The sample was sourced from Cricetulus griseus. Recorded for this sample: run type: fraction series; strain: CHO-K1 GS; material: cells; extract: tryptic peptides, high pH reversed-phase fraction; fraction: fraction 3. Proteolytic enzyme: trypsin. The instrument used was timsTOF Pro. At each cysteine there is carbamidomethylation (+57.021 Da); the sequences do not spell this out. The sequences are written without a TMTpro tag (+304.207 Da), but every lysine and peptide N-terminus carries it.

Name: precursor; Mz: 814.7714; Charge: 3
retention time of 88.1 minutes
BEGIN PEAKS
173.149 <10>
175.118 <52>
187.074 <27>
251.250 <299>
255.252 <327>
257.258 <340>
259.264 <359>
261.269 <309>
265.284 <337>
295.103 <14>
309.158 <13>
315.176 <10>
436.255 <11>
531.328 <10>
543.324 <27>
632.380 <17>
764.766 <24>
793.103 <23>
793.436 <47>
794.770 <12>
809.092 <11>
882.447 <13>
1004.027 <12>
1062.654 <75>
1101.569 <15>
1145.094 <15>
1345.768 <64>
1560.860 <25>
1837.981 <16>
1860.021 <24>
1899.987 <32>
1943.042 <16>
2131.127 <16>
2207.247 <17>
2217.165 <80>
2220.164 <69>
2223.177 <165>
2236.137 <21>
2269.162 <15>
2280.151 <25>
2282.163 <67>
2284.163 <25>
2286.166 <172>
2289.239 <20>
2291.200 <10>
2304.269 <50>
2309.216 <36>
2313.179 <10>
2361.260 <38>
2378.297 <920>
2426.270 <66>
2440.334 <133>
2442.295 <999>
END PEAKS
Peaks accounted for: y1 175.118, y5 543.324, y7 1062.654, y10 1345.768, y12 1560.860, y15 1860.021, y16²⁺ 1004.027, b1 436.255, b5 882.447, b12 1899.987, y16-CH4SO 1943.042, precursor-CH4SO³⁺ 793.436, precursor-NH3³⁺ 809.092, precursor 2442.295
Candidate sequences:
1. MM[Oxidation]LGETNPADSKPGTIR: 90%
Formula: C91[13C]14H178N24[15N]4O33S2
Precursor error: +0.8 ppm
Bond coverage: 7 of 16
Source protein: Nucleoside diphosphate kinase (LOC100765627, G3HBD3)
Protein positions: 89-105
Residues whose order the peaks leave open: L3-E5, T6-N7, P8-D10, S11-K12, P13-I16